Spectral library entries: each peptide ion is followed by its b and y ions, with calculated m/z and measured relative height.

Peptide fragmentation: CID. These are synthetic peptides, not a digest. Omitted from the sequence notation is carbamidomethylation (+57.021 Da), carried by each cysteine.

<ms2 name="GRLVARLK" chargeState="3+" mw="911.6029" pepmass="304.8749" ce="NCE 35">
<moz>147.113 214.130 244.171 249.163 260.197 293.705 327.214 350.247 383.756 416.298 426.282 487.335 497.319</moz>
<rel>0.050 0.130 0.040 0.010 0.020 0.020 1.000 0.040 0.200 0.040 0.060 0.210 0.020</rel>
<ann>"y1" "b2" "y4^2" "b5^2" "y2" "y5^2" "b3" "y6^2" "b7^2" "y3" "b4" "y4" "b5"</ann>
</ms2>

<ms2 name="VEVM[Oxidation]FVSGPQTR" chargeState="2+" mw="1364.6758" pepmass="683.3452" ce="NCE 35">
<moz>229.118 276.167 328.187 404.225 475.222 501.278 519.755 558.299 569.290 622.291 633.811 645.331 721.359 744.400 808.391 865.412 891.468 1038.504 1090.524 1137.572 1191.571</moz>
<rel>0.050 0.030 0.050 0.010 0.100 0.220 0.060 0.620 0.510 0.210 0.010 1.000 0.460 0.270 0.180 0.120 0.320 0.160 0.030 0.060 0.040</rel>
<ann>"b2" "y2" "b3" "y3" "b4" "y4" "y9^2" "y5" "y10^2" "b5" "y11^2" "y6" "b6" "y7" "b7" "b8" "y8" "y9" "b10" "y10" "b11"</ann>
</ms2>

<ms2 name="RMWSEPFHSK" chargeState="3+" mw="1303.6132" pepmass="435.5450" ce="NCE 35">
<moz>147.113 288.149 308.166 345.655 371.204 372.687 416.203 474.228 518.272 536.245 561.260 579.761 615.325 690.303</moz>
<rel>0.094 0.062 0.781 0.031 0.062 0.031 1.000 0.250 0.094 0.062 0.219 0.094 0.688 0.312</rel>
<ann>"y1" "b2" "y5^2" "b5^2" "y3" "y6^2" "y7^2" "b3" "y4" "b8^2" "b4" "b9^2" "y5" "b5"</ann>
</ms2>

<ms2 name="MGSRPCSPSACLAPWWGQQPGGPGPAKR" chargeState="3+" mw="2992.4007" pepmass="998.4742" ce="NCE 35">
<moz>345.147 418.741 432.202 471.304 482.770 516.224 528.325 529.255 546.799 575.310 596.239 625.378 652.781 668.349 682.399 688.299 689.286 736.826 739.421 761.389 776.318 809.916 829.865 836.474 845.434 873.371 901.976 922.905 951.416 960.403 964.532 981.991 1015.445 1031.440 1061.026 1079.474 1092.591 1109.552 1128.001 1149.612 1153.068 1156.511 1185.022 1191.470 1281.610 1304.554 1310.586 1335.692 1346.104 1359.661 1375.592 1410.152 1521.771 1618.824 1658.724 1689.861 1844.803</moz>
<rel>0.020 0.060 0.050 0.060 0.030 0.030 0.030 0.030 0.020 0.060 0.080 0.110 0.040 0.190 0.070 0.100 0.060 0.010 0.070 0.040 0.070 0.930 0.040 1.000 0.200 0.020 0.050 0.080 0.060 0.060 0.150 0.130 0.030 0.110 0.010 0.110 0.080 0.010 0.030 0.440 0.040 0.040 0.080 0.050 0.190 0.140 0.010 0.150 0.030 0.030 0.770 0.050 0.030 0.230 0.070 0.040 0.020</rel>
<ann>"b6^2" "y9^2" "b4" "y4" "y10^2" "b10^2" "y5" "b5" "y11^2" "y12^2" "b11^2" "y6" "b12^2" "y13^2" "y7" "b13^2" "b6" "b14^2" "y8" "y14^2" "b7" "y15^2" "b15^2" "y9" "y16^2" "b8" "y17^2" "b16^2" "b17^2" "b9" "y10" "y18^2" "b18^2" "b10" "y20^2" "b19^2" "y11" "y21^2" "b20^2" "y12" "y22^2" "b21^2" "b22^2" "b11" "y24^2" "b12" "b25^2" "y13" "b26^2" "y25^2" "b13" "b27^2" "y14" "y15" "b15" "y16" "b16"</ann>
</ms2>

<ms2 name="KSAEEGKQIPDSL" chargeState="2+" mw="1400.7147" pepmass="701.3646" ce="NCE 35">
<moz>219.134 334.161 416.214 431.214 486.261 534.788 544.298 545.257 592.301 602.278 635.817 637.317 672.356 730.373 800.451 857.473 858.432 971.516 986.515 1115.558 1186.595 1273.627</moz>
<rel>0.010 0.010 0.020 0.460 0.040 0.020 0.070 0.060 0.230 0.020 0.130 0.020 0.020 0.090 0.020 0.120 0.080 1.000 0.070 0.030 0.040 0.110</rel>
<ann>"y2" "y3" "b4" "y4" "b9^2" "b10^2" "y5" "b5" "b11^2" "b6" "b12^2" "y12^2" "y6" "b7" "y7" "y8" "b8" "b9" "y9" "y10" "y11" "y12"</ann>
</ms2>

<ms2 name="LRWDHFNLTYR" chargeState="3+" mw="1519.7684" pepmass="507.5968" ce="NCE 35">
<moz>175.119 270.192 338.182 354.682 407.216 428.217 439.230 456.272 475.746 485.238 533.259 541.780 552.314 571.299 592.304 626.299 666.357 673.836 708.358 813.425 855.426</moz>
<rel>0.040 0.030 0.100 0.680 0.100 0.370 0.410 0.030 0.330 0.870 0.070 0.210 0.510 0.220 0.050 0.080 1.000 0.030 0.680 0.330 0.020</rel>
<ann>"y1" "b2" "y2" "b5^2" "y6^2" "b6^2" "y3" "b3" "y7^2" "b7^2" "y8^2" "b8^2" "y4" "b4" "b9^2" "y9^2" "y5" "b10^2" "b5" "y6" "b6"</ann>
</ms2>

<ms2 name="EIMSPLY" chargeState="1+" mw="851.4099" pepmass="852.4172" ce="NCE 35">
<moz>295.165 374.174 392.218 461.206 479.250 558.259 610.291 671.343</moz>
<rel>0.040 0.020 1.000 0.080 0.320 0.050 0.160 0.450</rel>
<ann>"y2" "b3" "y3" "b4" "y4" "b5" "y5" "b6"</ann>
</ms2>

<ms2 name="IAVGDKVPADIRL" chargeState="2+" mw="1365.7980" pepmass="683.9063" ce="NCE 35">
<moz>284.197 288.203 341.218 401.287 456.245 513.801 516.314 542.311 584.340 587.351 591.846 618.359 627.364 783.472 911.567 966.525 1026.594 1083.616 1182.684</moz>
<rel>0.020 0.180 0.010 1.000 0.050 0.020 0.020 0.040 0.090 0.010 0.130 0.070 0.110 0.200 0.100 0.640 0.030 0.090 0.010</rel>
<ann>"b3" "y2" "b4" "y3" "b5" "y9^2" "y4" "y10^2" "b6" "y5" "y11^2" "b12^2" "y12^2" "y7" "y8" "b10" "y9" "y10" "y11"</ann>
</ms2>

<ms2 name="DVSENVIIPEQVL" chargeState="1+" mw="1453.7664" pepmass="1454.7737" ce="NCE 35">
<moz>585.324 644.289 698.408 757.373 811.492 870.457 910.561 967.509 1024.604 1096.552 1153.646 1224.611 1240.678 1323.679</moz>
<rel>1.000 0.060 0.280 0.170 0.080 0.850 0.010 0.010 0.030 0.060 0.010 0.180 0.040 0.720</rel>
<ann>"y5" "b6" "y6" "b7" "y7" "b8" "y8" "b9" "y9" "b10" "y10" "b11" "y11" "b12"</ann>
</ms2>

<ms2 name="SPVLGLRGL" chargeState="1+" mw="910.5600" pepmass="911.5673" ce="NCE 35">
<moz>284.160 345.224 397.245 454.266 458.309 515.330 567.350 628.414 723.451 727.482 780.473 824.535</moz>
<rel>0.090 0.040 0.100 0.150 0.030 0.090 0.220 0.120 1.000 0.100 0.300 0.090</rel>
<ann>"b3" "y3" "b4" "b5" "y4" "y5" "b6" "y6" "b7" "y7" "b8" "y8"</ann>
</ms2>

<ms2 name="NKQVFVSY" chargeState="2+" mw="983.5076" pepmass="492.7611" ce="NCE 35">
<moz>182.081 235.640 243.145 269.113 358.708 368.182 371.204 402.224 435.740 470.272 515.250 614.318 617.341 716.409 742.377 803.441</moz>
<rel>0.420 0.080 0.034 0.864 0.045 0.250 0.352 0.205 0.023 0.920 0.682 0.068 0.330 1.000 0.080 0.352</rel>
<ann>"y1" "b4^2" "b2" "y2" "b6^2" "y3" "b3" "b7^2" "y7^2" "b4" "y4" "y5" "b5" "b6" "y6" "b7"</ann>
</ms2>